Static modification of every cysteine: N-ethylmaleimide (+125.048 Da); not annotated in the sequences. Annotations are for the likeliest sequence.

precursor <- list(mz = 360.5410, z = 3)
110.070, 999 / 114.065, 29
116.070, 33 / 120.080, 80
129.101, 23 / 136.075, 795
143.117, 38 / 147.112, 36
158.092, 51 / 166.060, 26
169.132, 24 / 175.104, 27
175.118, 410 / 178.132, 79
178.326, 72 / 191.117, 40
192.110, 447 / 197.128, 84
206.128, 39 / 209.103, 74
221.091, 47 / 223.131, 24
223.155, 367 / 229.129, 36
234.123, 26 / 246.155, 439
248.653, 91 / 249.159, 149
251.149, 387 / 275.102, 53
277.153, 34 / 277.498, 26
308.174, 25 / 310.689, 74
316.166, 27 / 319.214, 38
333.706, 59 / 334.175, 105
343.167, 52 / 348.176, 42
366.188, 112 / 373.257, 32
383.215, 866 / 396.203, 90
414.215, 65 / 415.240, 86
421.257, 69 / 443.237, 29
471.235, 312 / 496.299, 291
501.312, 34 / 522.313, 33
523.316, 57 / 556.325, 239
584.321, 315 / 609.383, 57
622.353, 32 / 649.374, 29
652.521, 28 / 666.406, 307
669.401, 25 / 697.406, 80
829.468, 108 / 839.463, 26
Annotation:
| m/z | ion |
|---|---|
| 175.12 | y1 |
| 246.16 | y2 |
| 383.22 | y3 |
| 192.11 | y3++ |
| 496.30 | y4 |
| 248.65 | y4++ |
| 609.38 | y5 |
| 666.41 | y6 |
| 333.71 | y6++ |
| 829.47 | y7 |
| 415.24 | y7++ |
| 251.15 | b2 |
| 414.22 | b3 |
| 471.24 | b4 |
| 584.32 | b5 |
| 697.41 | b6 |
| 158.09 | y1-NH3 |
| 229.13 | y2-NH3 |
| 366.19 | y3-NH3 |
| 649.37 | y6-NH3 |
| 396.20 | b3-H2O |
| 223.16 | a2 |
| 443.24 | a4 |
| 556.33 | a5 |
| 209.10 | int HA |
| 221.09 | int YG |
| 249.16 | int LY-CO |
| 277.15 | int LY |
| 334.18 | int LYG |
| 421.26 | int GLIH |
| 110.07 | imm(H) |
| 136.08 | imm(Y) |
Call: HLYGLIHAR
Confidence in the match: 99%
Precursor mass error: -2.2 ppm | Explained intensity: 85% | Bonds covered: 7 of 8

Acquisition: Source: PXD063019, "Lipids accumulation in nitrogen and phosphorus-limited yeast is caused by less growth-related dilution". Organisms in this study: Yarrowia lipolytica and Rhodotorula toruloides. Sample conditions: strain: IFO0880; material: cells; method: label-free data-dependent acquisition, Orbitrap Fusion Lumos. Proteins were subjected to digestion with trypsin. Tandem mass spectra were obtained by HCD.